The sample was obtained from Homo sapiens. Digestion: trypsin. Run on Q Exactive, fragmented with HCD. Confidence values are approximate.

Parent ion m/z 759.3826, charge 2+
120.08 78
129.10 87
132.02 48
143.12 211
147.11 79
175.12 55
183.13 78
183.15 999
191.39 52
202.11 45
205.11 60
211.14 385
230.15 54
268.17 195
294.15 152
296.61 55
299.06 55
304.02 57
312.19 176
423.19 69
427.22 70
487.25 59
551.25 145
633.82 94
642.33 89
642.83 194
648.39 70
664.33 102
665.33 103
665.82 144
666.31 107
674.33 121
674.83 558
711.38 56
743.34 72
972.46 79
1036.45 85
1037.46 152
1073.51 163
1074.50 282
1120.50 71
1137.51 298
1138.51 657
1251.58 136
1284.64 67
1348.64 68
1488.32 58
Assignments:
y1 +K 147.11
y2 +M(+15.99) 294.15
y3 +E 423.19
y4 +Q 551.25
y5 +I 664.33
y9 1137.51
y11++ +PI 674.33
b3 +GLP 268.17
y1-H2O 129.10
y2-CH4SO 230.15
y4-CH4SO 487.25
y8-CH4SO 972.46
y9-CH4SO 1073.51
y11-CH4SO++ 642.33
y11-NH3++ 665.82
a2 143.12
int. PIT 312.19
int. PITD 427.22
Interpretation: GLPITDEQIQEM(+15.99)K
Confidence: firm, 99%
Elemental formula: C64H108N16O24S; Error: +4.2 ppm; Matched intensity: 32%; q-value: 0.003; Measured neutral mass: 1516.751 Da